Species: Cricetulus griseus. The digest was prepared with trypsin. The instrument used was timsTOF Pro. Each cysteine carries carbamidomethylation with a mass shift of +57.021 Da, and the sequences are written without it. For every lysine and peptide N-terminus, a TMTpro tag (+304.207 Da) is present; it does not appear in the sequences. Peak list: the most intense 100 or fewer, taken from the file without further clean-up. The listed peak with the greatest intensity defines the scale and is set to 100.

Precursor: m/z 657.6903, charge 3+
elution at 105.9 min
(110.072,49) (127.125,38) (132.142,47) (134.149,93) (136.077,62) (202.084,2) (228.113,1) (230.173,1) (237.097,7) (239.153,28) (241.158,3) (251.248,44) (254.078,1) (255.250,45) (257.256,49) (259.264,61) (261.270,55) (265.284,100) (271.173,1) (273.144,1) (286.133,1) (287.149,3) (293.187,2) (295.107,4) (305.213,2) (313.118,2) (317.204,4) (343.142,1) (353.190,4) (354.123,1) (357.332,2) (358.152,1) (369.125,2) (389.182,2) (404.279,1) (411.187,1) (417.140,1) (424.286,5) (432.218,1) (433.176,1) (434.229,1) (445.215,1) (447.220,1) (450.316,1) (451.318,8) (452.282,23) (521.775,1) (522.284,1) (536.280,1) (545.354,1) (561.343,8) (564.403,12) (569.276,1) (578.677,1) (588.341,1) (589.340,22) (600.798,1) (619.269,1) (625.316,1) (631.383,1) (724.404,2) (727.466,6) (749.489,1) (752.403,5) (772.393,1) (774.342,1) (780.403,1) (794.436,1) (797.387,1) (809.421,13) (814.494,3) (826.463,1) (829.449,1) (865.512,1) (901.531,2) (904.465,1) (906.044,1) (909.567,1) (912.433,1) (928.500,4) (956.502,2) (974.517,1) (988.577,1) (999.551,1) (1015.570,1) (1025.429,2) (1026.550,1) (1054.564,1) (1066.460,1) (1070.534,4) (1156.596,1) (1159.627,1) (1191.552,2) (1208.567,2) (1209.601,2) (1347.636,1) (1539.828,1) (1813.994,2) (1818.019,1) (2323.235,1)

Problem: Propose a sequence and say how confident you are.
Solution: FHYGFNSSYLK
Match confidence: secure, 99%

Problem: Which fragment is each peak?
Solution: 110.072 (imm H), 127.125 (reporter), 132.142 (reporter), 134.149 (reporter), 136.077 (imm Y), 305.213 (tag ion), 358.152 (int(HYG)), 424.286 (a(1)), 451.318 (y(1)), 452.282 (b(1)), 561.343 (a(2)), 564.403 (y(2)), 589.340 (b(2)), 724.404 (a(3)), 727.466 (y(3)), 752.403 (b(3)), 809.421 (b(4)), 814.494 (y(4)), 901.531 (y(5)), 1015.570 (y(6)), 1070.534 (b(6))

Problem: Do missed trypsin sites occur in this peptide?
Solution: Count: 0.

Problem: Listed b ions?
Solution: b1, b2, b3, b4 and b6.

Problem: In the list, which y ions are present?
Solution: y1, y2, y3, y4, y5 and y6.